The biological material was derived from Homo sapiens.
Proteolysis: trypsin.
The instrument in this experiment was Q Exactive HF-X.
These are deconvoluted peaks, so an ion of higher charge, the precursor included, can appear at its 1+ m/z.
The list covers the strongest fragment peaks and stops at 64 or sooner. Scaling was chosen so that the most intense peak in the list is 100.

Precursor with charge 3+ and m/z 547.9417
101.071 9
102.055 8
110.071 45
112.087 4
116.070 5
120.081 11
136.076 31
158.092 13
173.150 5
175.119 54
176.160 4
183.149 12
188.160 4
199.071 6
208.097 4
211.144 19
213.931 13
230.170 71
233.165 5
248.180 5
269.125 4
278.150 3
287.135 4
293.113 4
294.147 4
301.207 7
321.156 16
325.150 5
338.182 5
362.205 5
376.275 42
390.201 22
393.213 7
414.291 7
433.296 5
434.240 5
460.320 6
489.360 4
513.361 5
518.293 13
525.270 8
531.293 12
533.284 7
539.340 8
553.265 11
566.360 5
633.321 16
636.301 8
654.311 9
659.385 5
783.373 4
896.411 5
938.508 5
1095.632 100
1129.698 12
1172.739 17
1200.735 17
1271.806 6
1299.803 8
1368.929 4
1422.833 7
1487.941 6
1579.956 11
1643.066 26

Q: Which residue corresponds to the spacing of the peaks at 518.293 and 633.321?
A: The difference is 115.028, which corresponds to aspartate (D), residue mass 115.027.

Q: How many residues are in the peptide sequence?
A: It has 11 residues.

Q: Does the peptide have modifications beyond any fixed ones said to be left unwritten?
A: Yes. Mods: a TMT 6/10/11-plex tag on the N-terminus and carbamidomethylation on C1.

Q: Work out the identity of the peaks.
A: 101.071: imm. Q, 102.055: imm. E, 112.087: imm. R-NH3, 136.076: imm. Y, 158.092: y1-NH3, 175.119: y1, 230.170: intact tag, 287.135: y2-NH3, 362.205: a1, 390.201: b1, 518.293: y4, 525.270: a2, 553.265: b2, 633.321: y5, 636.301: b3-H2O, 654.311: b3, 896.411: b5

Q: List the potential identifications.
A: (tmt)-C(cam)YTQNIDTLER
Reliability: 99%
Not ruled out: none